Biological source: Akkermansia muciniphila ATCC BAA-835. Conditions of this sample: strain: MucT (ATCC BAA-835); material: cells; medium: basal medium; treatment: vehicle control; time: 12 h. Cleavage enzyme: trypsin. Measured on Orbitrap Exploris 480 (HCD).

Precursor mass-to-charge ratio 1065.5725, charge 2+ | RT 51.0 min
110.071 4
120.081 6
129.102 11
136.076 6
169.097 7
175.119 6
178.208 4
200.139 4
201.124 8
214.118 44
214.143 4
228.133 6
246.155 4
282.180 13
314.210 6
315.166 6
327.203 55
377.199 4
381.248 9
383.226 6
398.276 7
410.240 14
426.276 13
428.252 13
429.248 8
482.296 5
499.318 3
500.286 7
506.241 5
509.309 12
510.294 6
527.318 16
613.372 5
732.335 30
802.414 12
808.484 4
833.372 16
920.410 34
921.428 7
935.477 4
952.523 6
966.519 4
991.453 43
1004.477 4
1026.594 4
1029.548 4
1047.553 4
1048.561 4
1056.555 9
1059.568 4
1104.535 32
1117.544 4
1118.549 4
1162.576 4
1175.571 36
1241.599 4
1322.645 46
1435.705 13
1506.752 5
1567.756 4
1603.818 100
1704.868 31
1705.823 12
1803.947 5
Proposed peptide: VNLVTPALFALASTPEEMAR - confident
Mods: none
Precursor mass error: +5.3 ppm
Intensity explained: 83%
Protein match: Endonuclease III (nth, B2UP17)
Protein positions: 48-67
Taxon: Akkermansia muciniphila
Identified fragments:
1603.82,y(15)
327.20,b(3)
1322.65,y(12)
214.12,b(2)
991.45,y(9)
1175.57,y(11)
920.41,y(8)
1104.54,y(10)
1704.87,y(16)
732.34,y(6)
833.37,y(7)
527.32,b(5)
426.28,b(4)
1435.71,y(13)
428.25,internal NLVT
282.18,internal PAL
509.31,b(5)-18
802.41,y(15)^2
1056.56,p-18^2
201.12,internal VT
429.25,internal PALF
500.29,internal PALFA
169.10,internal PA
398.28,a(4)
120.08,F immonium
228.13,internal NL
314.21,internal LVT
510.29,b(5)-17
175.12,y(1)
383.23,internal TPAL
1506.75,y(14)
613.37,internal PALFAL
506.24,y(4)
1803.95,y(17)
246.16,y(2)
200.14,internal NL-28
377.20,y(3)
808.48,b(8)
1026.59,b(10)